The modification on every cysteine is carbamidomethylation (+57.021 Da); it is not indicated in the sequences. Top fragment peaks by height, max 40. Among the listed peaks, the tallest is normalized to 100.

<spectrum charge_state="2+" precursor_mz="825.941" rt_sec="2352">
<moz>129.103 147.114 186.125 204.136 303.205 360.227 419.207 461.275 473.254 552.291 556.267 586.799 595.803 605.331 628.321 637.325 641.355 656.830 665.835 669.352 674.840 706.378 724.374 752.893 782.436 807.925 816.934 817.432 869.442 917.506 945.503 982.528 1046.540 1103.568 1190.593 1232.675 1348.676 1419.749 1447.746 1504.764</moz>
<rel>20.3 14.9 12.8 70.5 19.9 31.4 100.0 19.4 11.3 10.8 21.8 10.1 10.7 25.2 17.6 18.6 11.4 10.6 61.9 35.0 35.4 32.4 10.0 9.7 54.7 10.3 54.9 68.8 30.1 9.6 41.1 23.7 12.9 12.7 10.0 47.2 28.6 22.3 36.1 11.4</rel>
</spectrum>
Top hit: RFDHILYTGSTGVGK, almost certain
PTMs: none | Calculated mass: 1649.8526 Da | Intensity explained: 96% | Backbone bonds with an ion: 12 of 14 | Taxon: Homo sapiens | Precursor neutral mass: 1649.867 Da | Stretches of unproven order: R1-D3
Peaks accounted for:
147.114: y1
204.136: y2
303.205: y3
360.227: y4
461.275: y5
605.331: y7
706.378: y8
869.442: y9
982.528: y10
1232.675: y12
419.207: b3
556.267: b4
669.352: b5
782.436: b6
945.503: b7
473.254: b7^2+
1046.540: b8
1103.568: b9
552.291: b9^2+
595.803: b10^2+
1348.676: b12
674.840: b12^2+
1447.746: b13
724.374: b13^2+
1504.764: b14
752.893: b14^2+
129.103: y1-H2O
186.125: y2-H2O
586.799: b10-H2O^2+
637.325: b11-H2O^2+
665.835: b12-H2O^2+
641.355: a5
917.506: a7
1419.749: a13
816.934: prec-H2O^2+
817.432: prec-NH3^2+

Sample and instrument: Sampled organism(s): Homo sapiens. Ions fragmented via HCD.